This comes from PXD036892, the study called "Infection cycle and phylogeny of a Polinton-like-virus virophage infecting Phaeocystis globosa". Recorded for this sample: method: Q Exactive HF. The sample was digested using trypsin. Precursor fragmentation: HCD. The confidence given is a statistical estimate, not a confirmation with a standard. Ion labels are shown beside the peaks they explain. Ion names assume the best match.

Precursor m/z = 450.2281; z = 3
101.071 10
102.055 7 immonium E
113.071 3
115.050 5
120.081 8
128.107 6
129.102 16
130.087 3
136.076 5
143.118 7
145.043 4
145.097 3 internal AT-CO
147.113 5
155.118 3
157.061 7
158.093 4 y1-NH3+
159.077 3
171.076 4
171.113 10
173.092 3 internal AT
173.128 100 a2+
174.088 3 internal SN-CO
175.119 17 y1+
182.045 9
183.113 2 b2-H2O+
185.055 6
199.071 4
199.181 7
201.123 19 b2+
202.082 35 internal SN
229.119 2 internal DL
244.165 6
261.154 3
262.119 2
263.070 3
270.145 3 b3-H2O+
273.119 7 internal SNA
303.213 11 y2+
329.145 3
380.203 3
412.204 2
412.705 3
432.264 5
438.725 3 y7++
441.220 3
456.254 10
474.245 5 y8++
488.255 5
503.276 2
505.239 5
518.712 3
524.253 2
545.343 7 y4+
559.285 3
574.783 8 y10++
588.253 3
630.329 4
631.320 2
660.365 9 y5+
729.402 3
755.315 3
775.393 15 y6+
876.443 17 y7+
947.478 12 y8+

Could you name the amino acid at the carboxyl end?
It is arginine (R).

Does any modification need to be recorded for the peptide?
Nope.

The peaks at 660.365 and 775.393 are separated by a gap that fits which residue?
The residue matching the gap of 115.028 is aspartate (D), residue mass 115.027.

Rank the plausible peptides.
TVSNATDDLEKR - firm, 99%